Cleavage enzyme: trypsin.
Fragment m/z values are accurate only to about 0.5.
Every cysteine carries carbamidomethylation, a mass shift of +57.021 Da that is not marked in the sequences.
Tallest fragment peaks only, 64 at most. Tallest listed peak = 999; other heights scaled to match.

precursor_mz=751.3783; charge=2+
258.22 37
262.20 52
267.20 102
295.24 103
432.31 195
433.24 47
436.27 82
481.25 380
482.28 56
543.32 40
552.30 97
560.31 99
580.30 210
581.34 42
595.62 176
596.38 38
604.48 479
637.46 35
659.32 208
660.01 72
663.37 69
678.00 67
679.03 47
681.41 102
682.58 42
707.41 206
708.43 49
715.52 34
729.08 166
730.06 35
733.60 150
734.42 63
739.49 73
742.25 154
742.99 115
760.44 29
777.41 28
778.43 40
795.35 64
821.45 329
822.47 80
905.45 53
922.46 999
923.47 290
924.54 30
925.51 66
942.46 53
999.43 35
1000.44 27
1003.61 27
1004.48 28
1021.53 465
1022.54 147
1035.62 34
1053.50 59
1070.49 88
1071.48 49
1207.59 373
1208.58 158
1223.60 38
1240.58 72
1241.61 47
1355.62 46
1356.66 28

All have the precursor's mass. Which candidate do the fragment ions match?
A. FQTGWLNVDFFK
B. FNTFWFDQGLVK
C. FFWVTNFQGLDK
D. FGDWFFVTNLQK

FFWVTNFQGLDK, labeled C. Compare the matched b and y ions: 4 for A, 5 for B, 19 for C and 3 for D.

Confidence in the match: firm, 99%
Peak annotations: y(2) = 262.20; a(2) = 267.20; b(2) = 295.24; y(4) = 432.31; y(4) M+1 = 433.24; b(3) = 481.25; b(3) M+1 = 482.28; y(5)-NH3 = 543.32; a(4) = 552.30; y(5) = 560.31; b(4) = 580.30; b(4) M+1 = 581.34; y(10)(2+) = 604.48; b(5)-H2O = 663.37; y(11)(2+) = 678.00; b(5) = 681.41; b(5) M+1 = 682.58; y(6) = 707.41; y(6) M+1 = 708.43; precursor-H2O(2+) = 742.25; b(6)-H2O = 777.41; b(6)-NH3 = 778.43; b(6) = 795.35; y(7) = 821.45; y(7) M+1 = 822.47; y(8)-NH3 = 905.45; y(8) = 922.46; y(8) M+1 = 923.47; b(7)-NH3 = 925.51; b(7) = 942.46; y(9)-H2O = 1003.61; y(9)-NH3 = 1004.48; y(9) = 1021.53; y(9) M+1 = 1022.54; b(8)-NH3 = 1053.50; b(8) = 1070.49; b(8) M+1 = 1071.48; y(10) = 1207.59; y(10) M+1 = 1208.58; b(10)-NH3 = 1223.60; b(10) = 1240.58; b(10) M+1 = 1241.61; b(11) = 1355.62; b(11) M+1 = 1356.66